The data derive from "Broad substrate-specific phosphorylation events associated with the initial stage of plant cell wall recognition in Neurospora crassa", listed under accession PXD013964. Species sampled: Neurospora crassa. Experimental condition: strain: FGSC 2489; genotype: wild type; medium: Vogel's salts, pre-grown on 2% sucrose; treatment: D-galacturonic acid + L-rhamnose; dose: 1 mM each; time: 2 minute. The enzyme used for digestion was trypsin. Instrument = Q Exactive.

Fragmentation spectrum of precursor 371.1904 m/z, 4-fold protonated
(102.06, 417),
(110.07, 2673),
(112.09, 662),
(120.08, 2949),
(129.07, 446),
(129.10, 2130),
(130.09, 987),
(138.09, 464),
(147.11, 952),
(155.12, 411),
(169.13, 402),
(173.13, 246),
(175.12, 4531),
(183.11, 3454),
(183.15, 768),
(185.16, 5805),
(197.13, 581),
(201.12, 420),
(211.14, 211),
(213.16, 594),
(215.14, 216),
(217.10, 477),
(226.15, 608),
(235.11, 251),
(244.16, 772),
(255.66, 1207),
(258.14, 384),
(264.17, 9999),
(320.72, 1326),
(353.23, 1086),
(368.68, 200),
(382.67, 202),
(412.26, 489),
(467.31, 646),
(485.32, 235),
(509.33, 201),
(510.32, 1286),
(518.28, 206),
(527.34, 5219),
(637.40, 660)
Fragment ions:
mz,ion
102.06,a1
110.07,immonium H
120.08,immonium F
129.10,y1-H2O
130.09,y1-NH3
147.11,y1
201.12,a2
258.14,y2-H2O
518.28,y4
Plausible peptides:
  EVTNHFVHELEK: 60%